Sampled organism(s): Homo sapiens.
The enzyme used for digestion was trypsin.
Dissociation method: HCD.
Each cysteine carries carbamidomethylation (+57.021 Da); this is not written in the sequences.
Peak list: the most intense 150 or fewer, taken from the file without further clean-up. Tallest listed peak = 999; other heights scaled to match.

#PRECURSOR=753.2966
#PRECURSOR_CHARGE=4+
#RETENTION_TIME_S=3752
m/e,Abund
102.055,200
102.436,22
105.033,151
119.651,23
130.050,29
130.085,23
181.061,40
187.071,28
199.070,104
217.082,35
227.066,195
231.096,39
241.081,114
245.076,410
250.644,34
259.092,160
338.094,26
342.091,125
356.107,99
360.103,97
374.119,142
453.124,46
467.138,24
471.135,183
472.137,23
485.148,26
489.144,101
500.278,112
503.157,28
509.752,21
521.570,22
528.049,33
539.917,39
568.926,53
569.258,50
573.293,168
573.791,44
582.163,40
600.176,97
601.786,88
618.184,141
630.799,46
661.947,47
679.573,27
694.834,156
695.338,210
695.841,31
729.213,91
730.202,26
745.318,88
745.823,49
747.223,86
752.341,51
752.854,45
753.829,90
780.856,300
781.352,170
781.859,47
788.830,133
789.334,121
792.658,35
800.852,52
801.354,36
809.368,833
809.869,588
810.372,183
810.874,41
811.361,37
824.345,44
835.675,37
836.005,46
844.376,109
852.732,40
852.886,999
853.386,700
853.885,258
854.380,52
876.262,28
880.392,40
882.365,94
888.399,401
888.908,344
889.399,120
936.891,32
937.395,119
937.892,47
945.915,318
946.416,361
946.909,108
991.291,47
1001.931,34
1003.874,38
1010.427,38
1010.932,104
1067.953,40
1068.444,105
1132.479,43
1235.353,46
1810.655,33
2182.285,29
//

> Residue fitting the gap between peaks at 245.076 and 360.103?
The two peaks differ by 115.027; this matches aspartate (D), residue mass 115.027.

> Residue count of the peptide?
Residue count: 25.

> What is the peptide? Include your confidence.
- EDDEEEEDEDASGGDQDQEERRWNK - 0.99

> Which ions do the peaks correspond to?
* 102.055 = a1
* 130.085 = y1-NH3
* 187.071 = internal DA
* 217.082 = a2
* 227.066 = b2-H2O
* 231.096 = internal EE-CO
* 241.081 = internal EE-H2O
* 245.076 = b2
* 259.092 = internal EE
* 342.091 = b3-H2O
* 356.107 = internal DEE-H2O
* 360.103 = b3
* 374.119 = internal DEE
* 471.135 = b4-H2O
* 472.137 = b4-H2O M+1
* 489.144 = b4
* 503.157 = internal DEEE
* 539.917 = y13+++
* 568.926 = y14+++
* 569.258 = y14+++ M+1
* 573.293 = y8++
* 573.791 = y8++ M+1
* 600.176 = b5-H2O
* 618.184 = b5
* 630.799 = y9++
* 694.834 = y10++
* 695.338 = y10++ M+1
* 695.841 = y10++ M+2
* 729.213 = b6-H2O
* 747.223 = b6
* 780.856 = y12++
* 781.352 = y12++ M+1
* 781.859 = y12++ M+2
* 800.852 = y13-NH3++
* 801.354 = y13-NH3++ M+1
* 809.368 = y13++
* 809.869 = y13++ M+1
* 810.372 = y13++ M+2
* 810.874 = y13++ M+3
* 844.376 = y14-NH3++
* 852.886 = y14++
* 853.386 = y14++ M+1
* 853.885 = y14++ M+2
* 854.380 = y14++ M+3
* 876.262 = b7
* 888.399 = y15++
* 888.908 = y15++ M+1
* 937.395 = y16-NH3++
* 937.892 = y16-NH3++ M+1
* 945.915 = y16++
* 946.416 = y16++ M+1
* 991.291 = b8
* 1001.931 = y17-NH3++
* 1010.427 = y17++
* 1067.953 = y18++
* 1132.479 = y19++
* 1235.353 = b10

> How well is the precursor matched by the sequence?
Error -1.4 ppm vs. calculated m/z 753.2977.

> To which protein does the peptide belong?
Double-strand-break repair protein rad21 homolog (RAD21, O60216), residues 534 to 558.

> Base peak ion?
The ion observed at m/z 852.886 is y14++. It represents the last 14 residues (SGGDQDQEERRWNK), charge 2+.